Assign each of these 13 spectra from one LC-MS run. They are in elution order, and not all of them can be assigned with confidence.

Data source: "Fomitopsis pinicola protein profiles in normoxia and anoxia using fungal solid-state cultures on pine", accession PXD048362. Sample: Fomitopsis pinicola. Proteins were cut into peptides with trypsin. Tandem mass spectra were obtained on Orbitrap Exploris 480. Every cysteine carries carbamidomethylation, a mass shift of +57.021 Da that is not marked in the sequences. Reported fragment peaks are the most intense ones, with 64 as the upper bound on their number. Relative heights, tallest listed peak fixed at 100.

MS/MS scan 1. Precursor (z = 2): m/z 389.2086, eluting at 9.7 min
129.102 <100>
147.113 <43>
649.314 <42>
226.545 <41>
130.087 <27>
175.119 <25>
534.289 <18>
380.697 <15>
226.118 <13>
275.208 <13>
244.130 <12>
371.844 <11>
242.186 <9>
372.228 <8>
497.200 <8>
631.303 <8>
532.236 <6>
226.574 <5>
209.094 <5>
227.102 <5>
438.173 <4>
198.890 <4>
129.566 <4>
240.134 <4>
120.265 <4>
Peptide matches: {"KDGSGSVK": 0.85, "something unlisted": 0.15}
Fragment annotation: [(129.102, "y1-18"), (130.087, "y1-17"), (147.113, "y1"), (226.118, "b2-18"), (227.102, "b2-17"), (244.130, "b2"), (372.228, "y4-18"), (380.697, "parent-17(2+)"), (532.236, "b6"), (534.289, "y6"), (631.303, "b7"), (649.314, "y7")]

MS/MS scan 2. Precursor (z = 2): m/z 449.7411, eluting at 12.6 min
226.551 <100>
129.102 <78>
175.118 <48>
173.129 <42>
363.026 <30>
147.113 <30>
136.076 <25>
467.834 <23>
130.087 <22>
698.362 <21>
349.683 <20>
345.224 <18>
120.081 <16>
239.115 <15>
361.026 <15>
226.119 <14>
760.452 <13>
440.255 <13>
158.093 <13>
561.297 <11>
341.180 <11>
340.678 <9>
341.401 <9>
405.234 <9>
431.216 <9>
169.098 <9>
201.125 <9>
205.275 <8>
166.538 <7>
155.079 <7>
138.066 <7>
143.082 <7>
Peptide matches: {"SIHTDGIR": 0.65, "something unlisted": 0.35}
Fragment annotation: [(158.093, "y1-17"), (173.129, "a2"), (175.118, "y1"), (201.125, "b2"), (340.678, "y6-18(2+)"), (345.224, "y3"), (349.683, "y6(2+)"), (561.297, "y5"), (698.362, "y6")]

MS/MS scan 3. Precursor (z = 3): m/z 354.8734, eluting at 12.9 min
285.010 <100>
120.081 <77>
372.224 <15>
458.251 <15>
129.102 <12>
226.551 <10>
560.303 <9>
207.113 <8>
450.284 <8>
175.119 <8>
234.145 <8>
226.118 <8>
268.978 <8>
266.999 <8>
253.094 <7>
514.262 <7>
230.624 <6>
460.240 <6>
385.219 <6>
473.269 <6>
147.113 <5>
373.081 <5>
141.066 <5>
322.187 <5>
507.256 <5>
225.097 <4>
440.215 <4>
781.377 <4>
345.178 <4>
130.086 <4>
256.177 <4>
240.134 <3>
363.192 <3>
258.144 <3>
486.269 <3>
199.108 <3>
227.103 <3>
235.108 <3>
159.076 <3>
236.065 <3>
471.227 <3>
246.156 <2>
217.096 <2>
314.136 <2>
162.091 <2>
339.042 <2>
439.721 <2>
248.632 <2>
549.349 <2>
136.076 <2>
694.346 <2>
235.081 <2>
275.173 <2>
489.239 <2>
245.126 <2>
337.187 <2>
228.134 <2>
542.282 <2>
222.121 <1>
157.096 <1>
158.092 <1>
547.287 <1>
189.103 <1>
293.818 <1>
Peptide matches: no peptide assigned

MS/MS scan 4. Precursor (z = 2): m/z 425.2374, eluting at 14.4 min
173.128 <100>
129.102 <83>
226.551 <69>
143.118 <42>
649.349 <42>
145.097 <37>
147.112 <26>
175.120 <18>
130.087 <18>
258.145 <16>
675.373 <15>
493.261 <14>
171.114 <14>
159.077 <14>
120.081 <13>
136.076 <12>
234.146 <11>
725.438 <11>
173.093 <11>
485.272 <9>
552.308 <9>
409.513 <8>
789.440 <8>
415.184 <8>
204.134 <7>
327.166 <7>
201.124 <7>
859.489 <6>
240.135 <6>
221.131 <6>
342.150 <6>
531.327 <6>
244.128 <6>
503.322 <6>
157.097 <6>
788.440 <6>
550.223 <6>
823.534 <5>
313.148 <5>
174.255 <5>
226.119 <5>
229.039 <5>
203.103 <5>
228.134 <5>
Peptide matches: {"KDLSTASK": 0.70, "something unlisted": 0.30}
Fragment annotation: [(129.102, "y1-18"), (130.087, "y1-17"), (147.112, "y1"), (226.119, "b2-18"), (234.146, "y2"), (244.128, "b2"), (493.261, "y5")]

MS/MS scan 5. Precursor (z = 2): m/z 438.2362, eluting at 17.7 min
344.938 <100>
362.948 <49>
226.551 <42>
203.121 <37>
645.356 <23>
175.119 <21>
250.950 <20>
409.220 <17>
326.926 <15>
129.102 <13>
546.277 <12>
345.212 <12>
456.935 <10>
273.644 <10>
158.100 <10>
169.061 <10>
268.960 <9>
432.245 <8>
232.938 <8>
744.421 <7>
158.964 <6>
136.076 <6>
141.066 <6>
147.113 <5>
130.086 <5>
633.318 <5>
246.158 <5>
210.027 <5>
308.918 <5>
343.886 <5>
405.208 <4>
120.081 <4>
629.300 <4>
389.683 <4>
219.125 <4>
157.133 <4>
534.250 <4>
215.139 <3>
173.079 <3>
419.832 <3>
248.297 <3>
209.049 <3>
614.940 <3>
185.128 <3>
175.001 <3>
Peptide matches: {"MVGGVSPTK": 0.85, "something unlisted": 0.15}
Fragment annotation: [(129.102, "y1-18"), (130.086, "y1-17"), (147.113, "y1"), (203.121, "a2"), (345.212, "y3"), (432.245, "y4"), (645.356, "y7"), (744.421, "y8")]

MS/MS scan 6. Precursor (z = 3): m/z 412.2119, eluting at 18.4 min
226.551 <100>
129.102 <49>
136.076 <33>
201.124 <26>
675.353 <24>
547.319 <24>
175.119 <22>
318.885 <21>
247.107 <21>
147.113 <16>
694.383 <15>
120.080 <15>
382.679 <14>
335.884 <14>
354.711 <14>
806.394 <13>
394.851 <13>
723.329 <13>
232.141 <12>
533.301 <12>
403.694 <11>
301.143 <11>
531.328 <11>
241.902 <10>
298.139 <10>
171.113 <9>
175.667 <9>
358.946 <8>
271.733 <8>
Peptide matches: {"LSDLMGSNNKR": 0.90}
Fragment annotation: [(175.119, "y1"), (201.124, "b2"), (298.139, "b3-18"), (675.353, "y6"), (806.394, "y7")]

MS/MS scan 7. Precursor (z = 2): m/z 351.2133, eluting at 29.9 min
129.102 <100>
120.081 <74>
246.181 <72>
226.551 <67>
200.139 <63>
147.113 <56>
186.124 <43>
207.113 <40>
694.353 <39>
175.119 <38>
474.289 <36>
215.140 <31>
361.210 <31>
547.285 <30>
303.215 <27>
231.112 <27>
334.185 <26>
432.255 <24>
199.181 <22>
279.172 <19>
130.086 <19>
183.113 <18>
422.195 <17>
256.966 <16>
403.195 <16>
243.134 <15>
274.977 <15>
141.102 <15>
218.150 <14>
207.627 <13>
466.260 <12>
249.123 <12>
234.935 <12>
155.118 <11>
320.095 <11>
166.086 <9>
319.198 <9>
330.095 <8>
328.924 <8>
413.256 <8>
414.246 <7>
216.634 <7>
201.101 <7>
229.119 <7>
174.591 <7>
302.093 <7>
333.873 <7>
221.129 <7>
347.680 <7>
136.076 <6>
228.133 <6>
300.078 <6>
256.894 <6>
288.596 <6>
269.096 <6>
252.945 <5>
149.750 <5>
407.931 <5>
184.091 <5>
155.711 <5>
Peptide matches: unidentified

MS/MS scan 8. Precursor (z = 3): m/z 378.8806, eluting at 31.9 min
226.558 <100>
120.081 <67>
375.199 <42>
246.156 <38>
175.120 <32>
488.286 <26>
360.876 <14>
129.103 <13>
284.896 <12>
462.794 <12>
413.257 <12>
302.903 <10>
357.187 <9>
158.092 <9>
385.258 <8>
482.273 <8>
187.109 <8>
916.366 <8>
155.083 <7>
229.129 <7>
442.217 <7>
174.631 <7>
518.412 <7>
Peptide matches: {"NKVASFLEAR": 0.95}
Fragment annotation: [(120.081, "imm(F)"), (158.092, "y1-17"), (175.120, "y1"), (229.129, "y2-17"), (246.156, "y2"), (357.187, "y3-18"), (375.199, "y3"), (385.258, "a4"), (413.257, "b4"), (482.273, "b5-18"), (488.286, "y4")]

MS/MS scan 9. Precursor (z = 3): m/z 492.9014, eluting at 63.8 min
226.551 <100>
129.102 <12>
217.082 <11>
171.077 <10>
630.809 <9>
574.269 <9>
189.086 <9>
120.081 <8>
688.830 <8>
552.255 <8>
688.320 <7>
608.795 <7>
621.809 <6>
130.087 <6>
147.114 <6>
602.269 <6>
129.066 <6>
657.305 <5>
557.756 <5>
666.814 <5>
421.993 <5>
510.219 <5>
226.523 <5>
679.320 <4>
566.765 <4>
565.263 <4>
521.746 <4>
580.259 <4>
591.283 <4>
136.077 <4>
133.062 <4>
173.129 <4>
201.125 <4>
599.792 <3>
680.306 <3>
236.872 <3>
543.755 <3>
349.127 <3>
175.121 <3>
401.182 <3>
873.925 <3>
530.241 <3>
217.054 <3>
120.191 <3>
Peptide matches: unknown

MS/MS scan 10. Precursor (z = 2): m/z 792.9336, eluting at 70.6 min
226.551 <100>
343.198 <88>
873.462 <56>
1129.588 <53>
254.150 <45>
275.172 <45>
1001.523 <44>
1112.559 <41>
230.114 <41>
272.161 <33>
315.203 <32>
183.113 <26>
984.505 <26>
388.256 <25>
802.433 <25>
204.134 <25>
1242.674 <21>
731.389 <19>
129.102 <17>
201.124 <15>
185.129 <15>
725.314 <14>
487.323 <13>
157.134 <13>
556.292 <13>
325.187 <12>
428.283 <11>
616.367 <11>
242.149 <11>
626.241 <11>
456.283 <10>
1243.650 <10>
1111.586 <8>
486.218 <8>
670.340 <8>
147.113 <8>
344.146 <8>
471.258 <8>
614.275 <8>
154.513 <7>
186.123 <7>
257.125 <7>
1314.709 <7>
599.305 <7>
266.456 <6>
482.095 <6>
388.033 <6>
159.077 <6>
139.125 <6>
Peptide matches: {"LAGTAALAGTDASQLPK": 0.30, "something unlisted": 0.70}
Fragment annotation: [(129.102, "y1-18"), (147.113, "y1"), (157.134, "a2"), (185.129, "b2"), (242.149, "b3"), (315.203, "a4"), (325.187, "b4-18"), (343.198, "b4"), (1242.674, "y13")]

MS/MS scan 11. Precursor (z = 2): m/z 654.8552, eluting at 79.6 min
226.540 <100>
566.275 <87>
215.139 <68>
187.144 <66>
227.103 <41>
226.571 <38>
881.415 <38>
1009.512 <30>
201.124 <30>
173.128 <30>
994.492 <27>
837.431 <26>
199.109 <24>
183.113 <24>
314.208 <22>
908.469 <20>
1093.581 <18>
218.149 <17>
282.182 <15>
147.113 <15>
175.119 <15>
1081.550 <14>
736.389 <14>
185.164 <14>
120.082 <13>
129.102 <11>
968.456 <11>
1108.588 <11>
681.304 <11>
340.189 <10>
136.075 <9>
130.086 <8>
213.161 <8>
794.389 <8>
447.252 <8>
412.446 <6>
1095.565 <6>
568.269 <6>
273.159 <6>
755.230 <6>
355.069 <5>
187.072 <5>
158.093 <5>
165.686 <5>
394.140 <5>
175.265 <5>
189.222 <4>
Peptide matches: unassigned

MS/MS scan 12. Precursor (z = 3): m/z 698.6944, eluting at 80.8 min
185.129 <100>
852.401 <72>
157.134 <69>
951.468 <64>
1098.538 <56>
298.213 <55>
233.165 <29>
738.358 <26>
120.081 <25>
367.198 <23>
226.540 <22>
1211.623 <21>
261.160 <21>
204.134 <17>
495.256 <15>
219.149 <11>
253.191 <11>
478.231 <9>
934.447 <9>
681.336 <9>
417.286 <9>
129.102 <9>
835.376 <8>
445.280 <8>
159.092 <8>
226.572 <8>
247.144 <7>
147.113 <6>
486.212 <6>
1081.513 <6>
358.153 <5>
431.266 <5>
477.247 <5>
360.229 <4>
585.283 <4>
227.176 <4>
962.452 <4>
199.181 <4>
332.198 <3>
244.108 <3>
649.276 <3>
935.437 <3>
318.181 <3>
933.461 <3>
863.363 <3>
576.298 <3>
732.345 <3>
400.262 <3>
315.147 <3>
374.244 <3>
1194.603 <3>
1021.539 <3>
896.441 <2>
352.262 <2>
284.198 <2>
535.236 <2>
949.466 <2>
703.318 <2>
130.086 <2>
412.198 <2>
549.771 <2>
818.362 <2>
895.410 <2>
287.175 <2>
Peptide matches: no reliable match
Seems to contain ions of: ALLFVNGWQYGK, charge 2, m/z 698.37; its peaks: y1 147.113, b2 185.129, y2 204.134, b3 298.213, y3 367.198, b4 445.280, y4 495.256, y5 681.336, y6 738.358, y7 852.401, y8 951.468, y9 1098.538, y10 1211.623

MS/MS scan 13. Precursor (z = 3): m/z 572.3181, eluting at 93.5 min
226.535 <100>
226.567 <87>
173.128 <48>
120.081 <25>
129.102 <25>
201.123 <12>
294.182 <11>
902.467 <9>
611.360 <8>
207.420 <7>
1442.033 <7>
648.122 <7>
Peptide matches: {"TVLKELEGSFAFVFK": 0.90}
Fragment annotation: [(120.081, "imm(F)"), (129.102, "y1-18"), (173.128, "a2"), (201.123, "b2"), (294.182, "y2"), (611.360, "y5"), (902.467, "y8")]